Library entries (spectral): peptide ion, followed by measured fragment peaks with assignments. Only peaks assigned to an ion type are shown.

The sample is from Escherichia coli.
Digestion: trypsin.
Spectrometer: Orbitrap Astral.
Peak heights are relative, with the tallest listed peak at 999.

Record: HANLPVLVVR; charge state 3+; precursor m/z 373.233
175.119 ... 159 [y1]
209.103 ... 131 [b2]
408.235 ... 125 [a4]
436.229 ... 999 [b4]
486.339 ... 852 [y4]
585.408 ... 202 [y5]
632.350 ... 264 [b6]
Match confidence: 0.99

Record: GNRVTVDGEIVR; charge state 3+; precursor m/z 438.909
175.119 ... 416 [y1]
274.188 ... 429 [y2]
387.271 ... 907 [y3]
528.288 ... 563 [b5]
573.335 ... 882 [y5]
688.361 ... 999 [y6]
Match confidence: 0.99